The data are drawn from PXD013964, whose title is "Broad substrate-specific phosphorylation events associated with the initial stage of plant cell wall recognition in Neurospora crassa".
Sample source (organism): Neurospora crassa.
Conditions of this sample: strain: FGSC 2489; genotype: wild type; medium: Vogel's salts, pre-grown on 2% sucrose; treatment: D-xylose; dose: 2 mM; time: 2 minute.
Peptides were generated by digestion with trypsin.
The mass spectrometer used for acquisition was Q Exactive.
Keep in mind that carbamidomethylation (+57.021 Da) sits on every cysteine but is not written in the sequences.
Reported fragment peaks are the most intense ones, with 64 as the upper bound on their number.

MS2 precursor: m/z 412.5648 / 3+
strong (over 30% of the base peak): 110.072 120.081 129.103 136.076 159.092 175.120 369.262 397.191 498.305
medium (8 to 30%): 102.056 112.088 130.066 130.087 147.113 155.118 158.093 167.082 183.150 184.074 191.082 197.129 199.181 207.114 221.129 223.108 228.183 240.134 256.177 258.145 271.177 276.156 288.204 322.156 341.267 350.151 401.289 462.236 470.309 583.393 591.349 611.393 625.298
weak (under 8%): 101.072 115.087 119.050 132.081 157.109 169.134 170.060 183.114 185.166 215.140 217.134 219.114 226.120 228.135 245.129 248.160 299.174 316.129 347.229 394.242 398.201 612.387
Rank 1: RVLELYWEK - almost certain
PTMs: none | Molecular formula: C59H90N14O15 | Monoisotopic mass: 1234.6710 Da | Bonds covered: 7 of 8 | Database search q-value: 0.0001 | Observed mass: 1234.673 Da
Identified fragments: Y immonium 136.08 | b_2-NH3++ 120.08 | b_4 498.31 | y_1-H2O 129.10 | b_3 369.26 | W immonium 159.09 | y_1 147.11 | a_4 470.31 | y_2-H2O 258.15 | E immonium 102.06 | b_2 256.18 | y_3 462.24 | a_3 341.27 | y_1-NH3 130.09 | a_5 583.39 | y_2 276.16 | y_4 625.30 | b_5 611.39 | y_2-NH3++ 130.07 | internal-YW 350.15 | a_2 228.18 | internal-YW-CO 322.16 | R-NH3 immonium 112.09 | y_3-NH3++ 223.11 | internal-WE 316.13